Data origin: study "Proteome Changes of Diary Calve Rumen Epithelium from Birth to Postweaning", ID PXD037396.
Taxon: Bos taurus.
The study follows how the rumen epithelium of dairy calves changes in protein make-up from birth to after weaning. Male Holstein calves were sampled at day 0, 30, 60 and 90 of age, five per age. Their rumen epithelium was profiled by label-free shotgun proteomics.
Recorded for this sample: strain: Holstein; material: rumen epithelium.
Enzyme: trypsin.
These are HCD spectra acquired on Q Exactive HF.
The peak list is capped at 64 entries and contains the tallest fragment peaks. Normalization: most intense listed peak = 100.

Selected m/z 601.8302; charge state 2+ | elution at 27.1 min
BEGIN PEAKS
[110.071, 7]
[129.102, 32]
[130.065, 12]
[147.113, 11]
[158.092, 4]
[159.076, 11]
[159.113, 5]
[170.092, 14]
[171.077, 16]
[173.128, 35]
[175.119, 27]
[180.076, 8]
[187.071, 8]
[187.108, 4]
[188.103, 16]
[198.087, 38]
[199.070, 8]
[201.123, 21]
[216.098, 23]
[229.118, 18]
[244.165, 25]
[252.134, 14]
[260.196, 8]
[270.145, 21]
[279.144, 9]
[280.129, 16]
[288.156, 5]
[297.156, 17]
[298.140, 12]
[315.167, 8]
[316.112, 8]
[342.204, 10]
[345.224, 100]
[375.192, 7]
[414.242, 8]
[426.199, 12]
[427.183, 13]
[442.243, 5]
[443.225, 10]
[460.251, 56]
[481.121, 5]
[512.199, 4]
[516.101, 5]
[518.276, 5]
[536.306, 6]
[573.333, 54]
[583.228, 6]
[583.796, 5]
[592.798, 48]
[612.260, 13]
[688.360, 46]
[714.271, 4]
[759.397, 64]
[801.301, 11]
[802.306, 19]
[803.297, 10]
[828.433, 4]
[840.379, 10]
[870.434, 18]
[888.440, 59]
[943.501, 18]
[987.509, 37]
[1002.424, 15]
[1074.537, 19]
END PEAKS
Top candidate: MKGDVDISLPK (prob. 90%)
Modified residues: none
Matched intensity: 8%
Bond coverage: 4 of 10
Protein match: AHNAK nucleoprotein (AHNAK, A0A3Q1NE82)
Residues: 4141-4151
Neutral mass: 1201.646 Da
Annotated peaks: y1 at 147.11; y2 at 244.17; y9 at 943.50; y10^2 at 536.31; y1-18 at 129.10